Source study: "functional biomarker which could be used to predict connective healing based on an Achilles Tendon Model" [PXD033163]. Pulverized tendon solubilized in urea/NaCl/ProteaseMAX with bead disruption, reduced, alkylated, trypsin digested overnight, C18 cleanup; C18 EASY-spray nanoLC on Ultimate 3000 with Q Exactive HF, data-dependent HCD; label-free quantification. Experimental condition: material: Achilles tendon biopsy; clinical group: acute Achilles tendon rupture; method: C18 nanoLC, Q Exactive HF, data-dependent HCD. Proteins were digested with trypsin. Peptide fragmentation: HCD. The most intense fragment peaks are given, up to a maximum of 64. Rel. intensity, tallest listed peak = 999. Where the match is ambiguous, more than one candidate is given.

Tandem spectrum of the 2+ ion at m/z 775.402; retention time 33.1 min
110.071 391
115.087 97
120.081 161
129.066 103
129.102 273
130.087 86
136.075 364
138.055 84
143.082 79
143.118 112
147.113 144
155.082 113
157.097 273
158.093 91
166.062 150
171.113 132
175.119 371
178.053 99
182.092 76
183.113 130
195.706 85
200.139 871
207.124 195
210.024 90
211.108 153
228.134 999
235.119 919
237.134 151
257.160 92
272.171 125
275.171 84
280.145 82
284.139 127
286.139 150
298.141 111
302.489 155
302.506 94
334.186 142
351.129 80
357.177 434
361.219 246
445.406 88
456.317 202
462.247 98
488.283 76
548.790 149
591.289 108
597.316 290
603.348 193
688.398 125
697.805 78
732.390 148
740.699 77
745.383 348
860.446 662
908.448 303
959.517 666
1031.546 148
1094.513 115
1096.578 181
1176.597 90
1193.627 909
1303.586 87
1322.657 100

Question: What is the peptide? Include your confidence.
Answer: NLEPHVQEIEVSR (0.99)

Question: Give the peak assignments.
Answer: 110.071 imm H, 158.093 y1-NH3+, 175.119 y1+, 200.139 a2+, 207.124 int. PH-CO, 211.108 b2-NH3+, 228.134 b2+, 235.119 int. PH, 237.134 int. HV, 334.186 int. PHV, 357.177 b3+, 361.219 y3+, 462.247 int. PHVQ, 548.790 y9++, 591.289 b5+, 597.316 y10++, 603.348 y5+, 732.390 y6+, 860.446 y7+, 959.517 y8+, 1096.578 y9+, 1176.597 y10-NH3+, 1193.627 y10+

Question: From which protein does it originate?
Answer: Plasminogen (PLG, P00747), residues 644 to 656.

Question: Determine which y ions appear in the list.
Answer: y1, y3, y5, y6, y7, y8, y9 and y10.

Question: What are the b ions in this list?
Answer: b2, b3 and b5.